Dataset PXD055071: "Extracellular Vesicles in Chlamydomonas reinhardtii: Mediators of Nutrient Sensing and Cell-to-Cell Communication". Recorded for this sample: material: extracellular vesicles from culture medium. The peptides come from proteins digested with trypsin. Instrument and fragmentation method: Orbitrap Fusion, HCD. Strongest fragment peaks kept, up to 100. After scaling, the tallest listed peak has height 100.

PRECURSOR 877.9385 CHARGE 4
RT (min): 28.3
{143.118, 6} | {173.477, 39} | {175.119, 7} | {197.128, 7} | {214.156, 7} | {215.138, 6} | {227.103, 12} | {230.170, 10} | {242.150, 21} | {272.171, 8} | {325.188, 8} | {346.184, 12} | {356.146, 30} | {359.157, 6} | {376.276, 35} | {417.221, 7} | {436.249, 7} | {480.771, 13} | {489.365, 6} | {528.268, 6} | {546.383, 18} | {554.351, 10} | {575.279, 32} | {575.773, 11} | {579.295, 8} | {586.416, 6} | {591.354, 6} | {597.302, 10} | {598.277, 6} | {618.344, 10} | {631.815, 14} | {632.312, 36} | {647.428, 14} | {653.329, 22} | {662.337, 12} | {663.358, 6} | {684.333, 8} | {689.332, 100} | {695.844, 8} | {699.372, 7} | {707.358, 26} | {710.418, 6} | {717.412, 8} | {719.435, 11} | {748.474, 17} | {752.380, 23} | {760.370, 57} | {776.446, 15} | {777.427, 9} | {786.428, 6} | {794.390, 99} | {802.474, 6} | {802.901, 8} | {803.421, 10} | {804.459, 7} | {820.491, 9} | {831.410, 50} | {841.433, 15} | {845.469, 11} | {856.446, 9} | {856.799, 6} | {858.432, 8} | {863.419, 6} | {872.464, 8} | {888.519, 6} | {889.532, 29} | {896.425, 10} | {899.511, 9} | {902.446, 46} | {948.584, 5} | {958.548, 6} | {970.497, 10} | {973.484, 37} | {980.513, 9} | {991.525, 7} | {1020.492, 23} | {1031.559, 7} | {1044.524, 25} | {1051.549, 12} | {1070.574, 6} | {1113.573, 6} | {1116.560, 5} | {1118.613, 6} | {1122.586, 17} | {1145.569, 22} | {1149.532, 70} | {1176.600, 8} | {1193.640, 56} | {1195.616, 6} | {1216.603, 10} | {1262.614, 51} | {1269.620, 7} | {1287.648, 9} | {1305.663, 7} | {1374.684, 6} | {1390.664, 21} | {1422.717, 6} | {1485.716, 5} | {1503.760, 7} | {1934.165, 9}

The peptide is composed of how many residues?
It has 37 residues.

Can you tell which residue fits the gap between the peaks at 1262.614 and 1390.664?
Measured gap 128.050 versus residue mass 128.059: a match to glutamine (Q).

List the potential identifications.
  (tmt)-YGEGASPEEIQLTEGAVSSSAATAAAAAGGGTAGGGR [fairly confident]

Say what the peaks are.
175.12 is y1, 197.13 is int. LT-H2O, 214.16 is int. IQ-CO, 215.14 is int. LT, 227.10 is int. PE, 230.17 is cleaved tag, 242.15 is int. IQ, 346.18 is y4, 356.15 is int. PEE, 359.16 is int. TEGA, 417.22 is y5, 579.30 is b3, 632.31 is y8, 689.33 is y9, 707.36 is b5, 760.37 is y10, 794.39 is b6, 831.41 is y11, 902.45 is y12, 973.48 is y13, 1020.49 is b8, 1044.52 is y14, 1145.57 is y15, 1149.53 is b9, 1216.60 is y16, 1262.61 is b10, 1269.62 is y17-H2O, 1287.65 is y17, 1374.68 is y18, 1390.66 is b11, 1503.76 is b12

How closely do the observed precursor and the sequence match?
Theoretical m/z 877.9302; mass error +9.5 ppm.